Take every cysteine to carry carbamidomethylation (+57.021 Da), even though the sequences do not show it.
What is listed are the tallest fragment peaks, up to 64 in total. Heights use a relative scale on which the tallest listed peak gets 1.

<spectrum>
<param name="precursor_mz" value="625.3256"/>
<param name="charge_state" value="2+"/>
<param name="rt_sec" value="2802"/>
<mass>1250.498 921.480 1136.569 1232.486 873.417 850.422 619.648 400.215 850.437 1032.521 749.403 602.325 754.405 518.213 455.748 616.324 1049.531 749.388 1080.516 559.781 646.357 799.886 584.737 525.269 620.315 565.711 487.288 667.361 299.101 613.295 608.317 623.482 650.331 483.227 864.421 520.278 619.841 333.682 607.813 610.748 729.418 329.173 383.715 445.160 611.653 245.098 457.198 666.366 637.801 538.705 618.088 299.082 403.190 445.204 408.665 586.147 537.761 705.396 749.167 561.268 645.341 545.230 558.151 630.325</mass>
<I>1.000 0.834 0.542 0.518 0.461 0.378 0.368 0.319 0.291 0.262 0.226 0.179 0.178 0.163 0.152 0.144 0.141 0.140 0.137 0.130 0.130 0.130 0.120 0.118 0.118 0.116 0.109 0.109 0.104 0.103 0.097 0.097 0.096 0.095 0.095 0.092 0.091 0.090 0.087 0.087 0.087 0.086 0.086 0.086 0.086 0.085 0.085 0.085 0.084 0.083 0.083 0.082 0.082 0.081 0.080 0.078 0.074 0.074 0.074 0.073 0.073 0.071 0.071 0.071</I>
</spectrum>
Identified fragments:
487.288 → y4
602.325 → y5
749.388 → y6
850.437 → y7
921.480 → y8
1049.531 → y9
525.269 → y9²⁺
1136.569 → y10
400.215 → b4
1032.521 → y9-NH3
559.781 → y10-H2O²⁺
630.325 → b6-H2O
873.417 → b8-H2O
616.324 → precursor-H2O²⁺
Assignment: ISQATFDQIAR
Assignment confidence: high
Also possible: none close
Molecular formula: C54H88N16O18 | Theoretical neutral mass: 1248.6463 Da | Mass error: -7.7 ppm | Backbone bonds with an ion: 7 of 10 | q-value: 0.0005 | Order not fixed by the main ion series: Q8-R11

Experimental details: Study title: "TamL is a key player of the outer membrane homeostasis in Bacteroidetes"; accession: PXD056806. Sample source (organism): Flavobacterium johnsoniae. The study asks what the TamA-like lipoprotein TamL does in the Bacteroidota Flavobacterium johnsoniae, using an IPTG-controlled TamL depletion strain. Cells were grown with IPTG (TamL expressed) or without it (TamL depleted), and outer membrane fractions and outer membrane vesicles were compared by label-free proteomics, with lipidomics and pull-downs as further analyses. Outer membrane or OMV proteins digested by FASP with trypsin; nanoLC (C18 Aurora 25 cm, 60 min gradient) on timsTOF Pro with DDA-PASEF. Experimental condition: medium: CYE medium. Proteolysis was carried out with trypsin. Mass spectrometer used: timsTOF Pro.